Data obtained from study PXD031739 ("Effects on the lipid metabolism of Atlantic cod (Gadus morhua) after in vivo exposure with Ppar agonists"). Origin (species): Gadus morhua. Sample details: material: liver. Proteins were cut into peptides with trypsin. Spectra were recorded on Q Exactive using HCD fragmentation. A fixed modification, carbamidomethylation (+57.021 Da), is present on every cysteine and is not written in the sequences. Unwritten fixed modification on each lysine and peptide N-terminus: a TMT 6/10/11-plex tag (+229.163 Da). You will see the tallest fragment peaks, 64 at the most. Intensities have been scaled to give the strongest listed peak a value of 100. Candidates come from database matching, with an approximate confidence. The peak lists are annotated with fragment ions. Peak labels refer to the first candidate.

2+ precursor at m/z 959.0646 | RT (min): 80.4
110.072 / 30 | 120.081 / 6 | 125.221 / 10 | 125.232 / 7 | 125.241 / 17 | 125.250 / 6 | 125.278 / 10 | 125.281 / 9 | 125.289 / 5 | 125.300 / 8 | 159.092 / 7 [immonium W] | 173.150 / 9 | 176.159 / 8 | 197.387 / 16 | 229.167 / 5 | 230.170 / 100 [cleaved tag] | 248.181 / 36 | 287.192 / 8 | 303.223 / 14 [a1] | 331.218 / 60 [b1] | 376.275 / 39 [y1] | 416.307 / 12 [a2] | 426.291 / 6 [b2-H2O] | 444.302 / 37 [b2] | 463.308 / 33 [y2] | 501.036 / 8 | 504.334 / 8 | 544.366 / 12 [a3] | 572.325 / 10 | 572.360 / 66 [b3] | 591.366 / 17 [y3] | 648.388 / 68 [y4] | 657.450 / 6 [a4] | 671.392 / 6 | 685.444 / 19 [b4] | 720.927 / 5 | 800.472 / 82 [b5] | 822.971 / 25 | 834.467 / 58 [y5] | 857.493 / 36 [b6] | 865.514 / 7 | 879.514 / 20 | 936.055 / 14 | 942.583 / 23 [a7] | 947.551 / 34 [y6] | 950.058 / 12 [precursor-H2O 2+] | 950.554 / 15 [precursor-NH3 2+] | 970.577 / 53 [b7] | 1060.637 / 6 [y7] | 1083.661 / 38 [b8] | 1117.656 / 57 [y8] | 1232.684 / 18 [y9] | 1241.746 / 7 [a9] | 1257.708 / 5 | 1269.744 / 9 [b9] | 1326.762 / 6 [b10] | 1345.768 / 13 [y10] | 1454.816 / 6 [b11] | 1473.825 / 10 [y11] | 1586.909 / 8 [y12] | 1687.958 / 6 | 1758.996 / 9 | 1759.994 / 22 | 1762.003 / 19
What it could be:
#1 TIQLDGLLWGQSK: firm, 99%
Theoretical neutral mass: 1916.1137 Da
Error: +0.5 ppm
Backbone bonds with an ion: 12 of 12
From protein: Elongation factor 1-beta (eef1b2, A0A8C4ZJE4)
Stretches of unproven order: none